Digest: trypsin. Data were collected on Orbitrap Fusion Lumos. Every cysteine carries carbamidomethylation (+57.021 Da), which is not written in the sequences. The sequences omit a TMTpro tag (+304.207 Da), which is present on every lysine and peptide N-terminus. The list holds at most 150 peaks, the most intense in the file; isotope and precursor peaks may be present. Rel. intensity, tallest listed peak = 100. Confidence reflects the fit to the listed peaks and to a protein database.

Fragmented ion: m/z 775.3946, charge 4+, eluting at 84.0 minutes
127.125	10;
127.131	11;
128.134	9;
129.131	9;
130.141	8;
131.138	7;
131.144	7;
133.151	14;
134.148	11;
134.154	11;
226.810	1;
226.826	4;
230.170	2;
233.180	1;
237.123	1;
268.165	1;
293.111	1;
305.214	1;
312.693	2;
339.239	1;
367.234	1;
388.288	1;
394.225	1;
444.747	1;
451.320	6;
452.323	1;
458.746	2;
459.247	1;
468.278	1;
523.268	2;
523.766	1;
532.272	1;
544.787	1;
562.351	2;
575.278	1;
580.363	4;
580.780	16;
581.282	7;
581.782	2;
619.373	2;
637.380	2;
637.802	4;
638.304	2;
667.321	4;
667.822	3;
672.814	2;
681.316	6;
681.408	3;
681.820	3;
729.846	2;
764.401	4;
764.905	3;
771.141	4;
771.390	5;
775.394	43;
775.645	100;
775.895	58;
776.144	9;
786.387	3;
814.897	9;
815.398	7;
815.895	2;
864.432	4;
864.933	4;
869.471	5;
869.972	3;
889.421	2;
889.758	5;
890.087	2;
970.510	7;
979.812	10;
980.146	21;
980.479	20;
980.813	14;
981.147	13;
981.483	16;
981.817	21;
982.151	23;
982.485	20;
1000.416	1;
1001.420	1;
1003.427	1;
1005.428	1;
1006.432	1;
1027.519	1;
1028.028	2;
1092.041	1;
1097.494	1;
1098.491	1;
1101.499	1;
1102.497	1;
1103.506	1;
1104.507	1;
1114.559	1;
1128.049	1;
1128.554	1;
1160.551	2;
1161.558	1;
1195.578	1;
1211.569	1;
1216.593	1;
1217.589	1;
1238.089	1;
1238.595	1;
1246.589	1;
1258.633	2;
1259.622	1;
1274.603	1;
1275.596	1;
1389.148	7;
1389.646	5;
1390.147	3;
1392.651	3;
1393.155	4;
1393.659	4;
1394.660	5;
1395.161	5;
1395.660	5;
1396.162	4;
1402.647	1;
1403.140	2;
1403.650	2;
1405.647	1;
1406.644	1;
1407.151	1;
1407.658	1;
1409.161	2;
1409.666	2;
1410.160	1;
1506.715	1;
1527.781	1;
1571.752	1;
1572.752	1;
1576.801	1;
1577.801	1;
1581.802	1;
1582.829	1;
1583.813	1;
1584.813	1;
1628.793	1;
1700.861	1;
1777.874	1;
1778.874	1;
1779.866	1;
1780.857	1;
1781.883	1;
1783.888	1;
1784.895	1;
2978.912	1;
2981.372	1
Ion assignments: none made
Proposed sequence: none found
Measured neutral mass: 3097.549 Da